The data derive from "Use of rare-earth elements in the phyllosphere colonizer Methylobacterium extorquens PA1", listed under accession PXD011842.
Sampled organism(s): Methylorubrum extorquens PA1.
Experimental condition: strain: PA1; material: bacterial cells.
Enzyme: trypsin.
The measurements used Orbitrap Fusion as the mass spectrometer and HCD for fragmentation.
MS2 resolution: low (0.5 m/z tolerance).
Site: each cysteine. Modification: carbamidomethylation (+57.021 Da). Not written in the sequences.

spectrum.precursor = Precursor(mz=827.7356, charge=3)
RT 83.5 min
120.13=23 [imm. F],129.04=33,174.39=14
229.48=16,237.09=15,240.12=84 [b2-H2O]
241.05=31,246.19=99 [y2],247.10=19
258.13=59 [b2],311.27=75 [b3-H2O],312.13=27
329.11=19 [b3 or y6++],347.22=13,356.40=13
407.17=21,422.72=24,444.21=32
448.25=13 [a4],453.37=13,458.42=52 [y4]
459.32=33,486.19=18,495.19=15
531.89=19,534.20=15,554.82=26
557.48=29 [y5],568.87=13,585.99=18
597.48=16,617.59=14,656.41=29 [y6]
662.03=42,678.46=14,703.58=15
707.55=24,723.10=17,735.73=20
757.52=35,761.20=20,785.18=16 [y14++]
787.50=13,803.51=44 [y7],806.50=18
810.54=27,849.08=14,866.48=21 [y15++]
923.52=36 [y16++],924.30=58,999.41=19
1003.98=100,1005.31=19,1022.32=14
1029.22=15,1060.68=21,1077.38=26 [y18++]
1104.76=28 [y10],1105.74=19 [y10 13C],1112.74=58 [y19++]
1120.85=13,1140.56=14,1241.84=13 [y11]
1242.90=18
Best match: EQAFCNYTILHDSVFVVPDAR
Estimated probability: 99%
Calculated mass: 2480.1794 Da
Error: +2.2 ppm
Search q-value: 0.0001
Neutral mass: 2480.185 Da
Order not shown by the fragments: E1-Q2, F4-C5, T8-L10, D12-V14, P18-D19, A20-R21